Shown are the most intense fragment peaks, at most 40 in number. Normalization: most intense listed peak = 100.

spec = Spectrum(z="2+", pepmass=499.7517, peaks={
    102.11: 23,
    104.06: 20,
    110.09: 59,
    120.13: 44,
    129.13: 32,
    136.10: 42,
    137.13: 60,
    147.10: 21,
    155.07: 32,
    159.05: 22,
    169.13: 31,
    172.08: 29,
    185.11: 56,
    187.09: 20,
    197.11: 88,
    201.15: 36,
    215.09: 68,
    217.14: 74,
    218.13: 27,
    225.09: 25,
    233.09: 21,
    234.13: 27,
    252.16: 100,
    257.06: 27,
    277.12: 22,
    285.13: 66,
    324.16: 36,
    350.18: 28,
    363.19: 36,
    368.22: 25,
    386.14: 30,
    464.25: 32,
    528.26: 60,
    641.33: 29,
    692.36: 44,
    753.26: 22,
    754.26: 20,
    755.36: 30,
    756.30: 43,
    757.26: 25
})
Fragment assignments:
155.07: y1
252.16: y2
528.26: y4
641.33: y5
756.30: y6
137.13: y1-18
234.13: y2-18
225.09: b2-18
102.11: a1
215.09: a2
757.26: y6 isotope
Assignment: ELDIM[Oxidation]EPK[Label:13C(6)15N(2)] - 99%
Precursor mass error: +0.7 ppm
Matched intensity: 32%
Cleavages seen: 5 of 7
Protein match: 26S proteasome non-ATPase regulatory subunit 2 (PSMD2, Q13200)
Protein positions: 336-343
Organism: Homo sapiens
Residues whose order the peaks leave open: E1-L2, M5-E6

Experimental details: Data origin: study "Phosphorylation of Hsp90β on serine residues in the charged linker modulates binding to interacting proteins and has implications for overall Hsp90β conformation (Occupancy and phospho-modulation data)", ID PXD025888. The material is from Homo sapiens. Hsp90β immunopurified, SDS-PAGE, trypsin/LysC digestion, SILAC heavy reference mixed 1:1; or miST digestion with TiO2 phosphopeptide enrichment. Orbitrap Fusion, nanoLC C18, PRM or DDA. Measured on Orbitrap Fusion. The fragment scans are low resolution (about ±0.5 m/z).